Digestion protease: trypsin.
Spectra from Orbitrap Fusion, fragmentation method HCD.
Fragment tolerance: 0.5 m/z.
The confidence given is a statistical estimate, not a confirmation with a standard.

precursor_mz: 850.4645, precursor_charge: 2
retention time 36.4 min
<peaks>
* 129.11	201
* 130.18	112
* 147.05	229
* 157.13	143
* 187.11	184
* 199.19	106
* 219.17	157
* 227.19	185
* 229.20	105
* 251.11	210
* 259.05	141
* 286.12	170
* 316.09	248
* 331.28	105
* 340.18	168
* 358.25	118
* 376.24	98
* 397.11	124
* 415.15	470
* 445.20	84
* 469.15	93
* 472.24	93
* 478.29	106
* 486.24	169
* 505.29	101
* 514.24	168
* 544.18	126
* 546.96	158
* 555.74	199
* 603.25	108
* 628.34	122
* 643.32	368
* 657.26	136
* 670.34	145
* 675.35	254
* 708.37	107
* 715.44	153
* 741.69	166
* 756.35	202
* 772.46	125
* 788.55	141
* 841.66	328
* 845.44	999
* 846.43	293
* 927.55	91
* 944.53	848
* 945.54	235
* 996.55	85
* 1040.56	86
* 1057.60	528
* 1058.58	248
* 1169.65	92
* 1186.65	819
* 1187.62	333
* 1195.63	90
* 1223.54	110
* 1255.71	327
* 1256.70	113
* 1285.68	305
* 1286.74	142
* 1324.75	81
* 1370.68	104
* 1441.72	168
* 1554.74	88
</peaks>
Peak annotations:
  147.05 y1 +K
  376.24 y3 +TQ
  505.29 y4 +E
  675.35 y5 +K(+42.01)
  788.55 y6 +I
  845.44 y7 +G
  944.53 y8 +V
  1057.60 y9 +I
  1186.65 y10 +E
  1285.68 y11 +V
  772.46 y13(2+) +EE
  157.13 b2 +VG
  286.12 b3 +E
  415.15 b4 +E
  514.24 b5 +V
  643.32 b6 +E
  756.35 b7 +I
  1195.63 b11
  1324.75 b12 +E
  358.25 y3-H2O
  657.26 y5-H2O
  1040.56 y9-NH3
  1169.65 y10-NH3
  397.11 b4-H2O
  486.24 a5
  129.11 a2 or y1-H2O
  841.66 p-H2O(2+)
  846.43 y7 iso1
  945.54 y8 iso1
  1058.58 y9 iso1
  1187.62 y10 iso1
  1286.74 y11 iso1
Best candidate: VGEEVEIVGIK(+42.01)ETQK
Conf.: strong, 90%
Formula: C74H126N18O27
Monoisotopic mass: 1698.9040 Da
Precursor mass error: +6.2 ppm
Backbone bonds with an ion: 12 of 14
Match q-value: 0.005
Measured neutral mass: 1698.914 Da
Order taken from the database: V1-G2, T13-Q14